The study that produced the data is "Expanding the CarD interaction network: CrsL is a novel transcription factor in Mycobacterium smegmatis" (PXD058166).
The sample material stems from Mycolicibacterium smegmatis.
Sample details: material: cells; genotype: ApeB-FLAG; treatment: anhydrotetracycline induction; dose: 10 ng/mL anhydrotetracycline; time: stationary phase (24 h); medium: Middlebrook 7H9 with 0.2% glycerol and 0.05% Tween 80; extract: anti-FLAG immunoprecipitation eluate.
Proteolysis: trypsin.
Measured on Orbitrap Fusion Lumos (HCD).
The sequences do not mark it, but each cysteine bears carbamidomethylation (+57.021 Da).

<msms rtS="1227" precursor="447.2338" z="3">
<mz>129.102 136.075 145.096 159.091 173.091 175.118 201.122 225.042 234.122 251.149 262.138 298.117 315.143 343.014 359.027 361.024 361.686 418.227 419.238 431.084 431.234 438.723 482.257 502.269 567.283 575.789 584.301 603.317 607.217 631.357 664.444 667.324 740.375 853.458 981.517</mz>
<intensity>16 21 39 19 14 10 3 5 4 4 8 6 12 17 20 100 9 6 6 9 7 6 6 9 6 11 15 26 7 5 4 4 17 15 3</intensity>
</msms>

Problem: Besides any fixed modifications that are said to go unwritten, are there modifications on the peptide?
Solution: None.

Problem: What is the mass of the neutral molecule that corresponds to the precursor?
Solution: It comes to 1338.680 Da, via (m/z − 1.00728) × 3.

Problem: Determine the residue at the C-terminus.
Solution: Residue: arginine (R).

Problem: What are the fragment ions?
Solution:
m/z 145.096: a2
m/z 603.317: y7
m/z 159.091: imm. W
m/z 740.375: y8
m/z 584.301: y11(2+)
m/z 853.458: y9
m/z 173.091: b2
m/z 315.143: internal-WQ
m/z 575.789: y11-17(2+)
m/z 175.118: y1
m/z 361.686: y8-18(2+)
m/z 502.269: y6
m/z 431.234: y5
m/z 418.227: y9-18(2+)
m/z 482.257: y10-18(2+)
m/z 251.149: internal-LH
m/z 981.517: y10

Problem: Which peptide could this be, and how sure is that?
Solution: TAWQLHTAAGGAR (prob. 0.99)

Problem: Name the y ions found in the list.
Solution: y1, y5, y6, y7, y8, y9, y10 and y11.

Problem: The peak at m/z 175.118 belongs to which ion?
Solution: The peak at m/z 175.118 comes from y1, that is, the last residue (R), charge 1+.

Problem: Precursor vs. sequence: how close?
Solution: The mass error is +0.2 ppm, as the calculated m/z is 447.2337.

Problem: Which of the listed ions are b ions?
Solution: b2.